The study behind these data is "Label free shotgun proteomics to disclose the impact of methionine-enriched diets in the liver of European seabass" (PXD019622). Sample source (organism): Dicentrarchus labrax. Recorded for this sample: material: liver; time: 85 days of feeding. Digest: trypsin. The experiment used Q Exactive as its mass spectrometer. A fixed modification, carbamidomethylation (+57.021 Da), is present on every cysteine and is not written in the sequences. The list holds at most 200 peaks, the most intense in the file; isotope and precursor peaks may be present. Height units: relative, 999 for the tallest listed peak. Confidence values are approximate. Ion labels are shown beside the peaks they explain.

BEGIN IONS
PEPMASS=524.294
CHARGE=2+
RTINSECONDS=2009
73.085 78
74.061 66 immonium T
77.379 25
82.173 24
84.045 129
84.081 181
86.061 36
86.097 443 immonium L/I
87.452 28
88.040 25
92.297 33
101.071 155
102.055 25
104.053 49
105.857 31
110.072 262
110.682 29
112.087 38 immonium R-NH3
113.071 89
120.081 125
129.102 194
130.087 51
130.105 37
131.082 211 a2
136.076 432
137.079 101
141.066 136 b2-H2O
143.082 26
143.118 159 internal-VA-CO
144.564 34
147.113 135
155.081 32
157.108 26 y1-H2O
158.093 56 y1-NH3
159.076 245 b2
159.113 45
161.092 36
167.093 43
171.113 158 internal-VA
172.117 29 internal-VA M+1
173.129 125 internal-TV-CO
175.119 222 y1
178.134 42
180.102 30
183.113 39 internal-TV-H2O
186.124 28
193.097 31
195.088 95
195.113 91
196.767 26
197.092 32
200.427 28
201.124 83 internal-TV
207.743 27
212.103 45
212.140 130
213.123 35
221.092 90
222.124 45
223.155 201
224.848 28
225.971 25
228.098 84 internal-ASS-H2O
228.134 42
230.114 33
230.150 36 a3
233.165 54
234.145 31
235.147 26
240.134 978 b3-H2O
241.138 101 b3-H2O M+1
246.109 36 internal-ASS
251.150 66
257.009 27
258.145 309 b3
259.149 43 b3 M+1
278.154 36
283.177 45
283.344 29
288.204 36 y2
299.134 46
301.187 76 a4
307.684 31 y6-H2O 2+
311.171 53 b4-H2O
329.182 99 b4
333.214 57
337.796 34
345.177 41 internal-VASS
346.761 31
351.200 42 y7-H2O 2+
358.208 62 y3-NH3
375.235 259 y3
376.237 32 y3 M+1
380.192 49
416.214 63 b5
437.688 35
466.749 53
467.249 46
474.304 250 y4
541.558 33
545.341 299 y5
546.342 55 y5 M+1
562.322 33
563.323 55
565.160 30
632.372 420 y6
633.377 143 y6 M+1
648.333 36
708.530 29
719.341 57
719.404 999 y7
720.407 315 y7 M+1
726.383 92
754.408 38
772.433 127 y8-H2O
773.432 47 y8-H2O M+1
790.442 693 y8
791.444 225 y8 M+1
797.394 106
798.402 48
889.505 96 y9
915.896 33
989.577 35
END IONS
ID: GTVASSAVSIR
Assignment confidence: almost certain
Modified residues: none
Theoretical neutral mass: 1046.5720 Da
From protein: Ig-like domain-containing protein (LOC127358019, A0A8C4ILH5)
Protein positions: 343-353
Organism: Dicentrarchus labrax
Residues whose order the peaks leave open: G1-T2